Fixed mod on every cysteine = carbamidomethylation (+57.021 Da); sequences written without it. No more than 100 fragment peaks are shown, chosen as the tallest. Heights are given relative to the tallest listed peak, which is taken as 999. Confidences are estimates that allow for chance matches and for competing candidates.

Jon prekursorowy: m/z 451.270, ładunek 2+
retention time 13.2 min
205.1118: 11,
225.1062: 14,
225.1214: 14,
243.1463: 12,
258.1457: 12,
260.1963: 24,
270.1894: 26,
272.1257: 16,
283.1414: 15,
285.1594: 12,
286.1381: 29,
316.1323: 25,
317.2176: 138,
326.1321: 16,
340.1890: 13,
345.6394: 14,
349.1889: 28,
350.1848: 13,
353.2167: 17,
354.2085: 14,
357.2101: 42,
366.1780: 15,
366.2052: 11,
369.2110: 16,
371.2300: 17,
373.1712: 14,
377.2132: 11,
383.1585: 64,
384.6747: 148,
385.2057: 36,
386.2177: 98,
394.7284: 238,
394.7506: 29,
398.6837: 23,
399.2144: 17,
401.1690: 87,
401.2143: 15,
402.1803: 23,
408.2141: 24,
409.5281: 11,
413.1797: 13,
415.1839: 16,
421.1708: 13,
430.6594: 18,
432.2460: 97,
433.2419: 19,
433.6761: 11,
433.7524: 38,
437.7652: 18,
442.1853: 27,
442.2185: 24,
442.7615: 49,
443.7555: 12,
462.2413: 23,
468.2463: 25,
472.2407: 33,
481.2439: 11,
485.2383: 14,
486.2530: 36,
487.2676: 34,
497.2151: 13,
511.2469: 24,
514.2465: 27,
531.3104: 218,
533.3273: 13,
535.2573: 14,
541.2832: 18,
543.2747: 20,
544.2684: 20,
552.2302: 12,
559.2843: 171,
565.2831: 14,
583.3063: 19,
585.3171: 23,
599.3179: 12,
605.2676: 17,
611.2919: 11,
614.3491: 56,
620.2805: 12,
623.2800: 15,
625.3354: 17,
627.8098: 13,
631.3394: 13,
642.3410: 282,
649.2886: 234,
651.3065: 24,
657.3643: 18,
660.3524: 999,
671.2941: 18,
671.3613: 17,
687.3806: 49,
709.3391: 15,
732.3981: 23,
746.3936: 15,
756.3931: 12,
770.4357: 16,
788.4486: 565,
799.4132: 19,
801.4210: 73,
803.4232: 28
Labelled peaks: internal KE 258.1457 | y2 260.1963 | internal VDG 272.1257 | internal DGI 286.1381 | y3 317.2176 | b3-H2O 353.2167 | b3-NH3 354.2085 | internal KEV 357.2101 | b7-H2O++ 369.2110 | b3 371.2300 | internal VDGI 385.2057 | y7-NH3++ 386.2177 | y7++ 394.7284 | y4 432.2460 | precursor-NH3++ 442.7615 | internal KEVD 472.2407 | y5 531.3104 | b5 585.3171 | a6 614.3491 | b6 642.3410 | y6 660.3524 | y7-H2O 770.4357 | y7 788.4486
Proposed peptide: IKEVDGIK (secure)
Mods: none
Backbone bonds with an ion: 6 of 7
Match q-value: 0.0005

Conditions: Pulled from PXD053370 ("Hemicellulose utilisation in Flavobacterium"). The sample derives from Flavobacterium sp. F52. The peptides result from digestion with trypsin. Run on Orbitrap Fusion.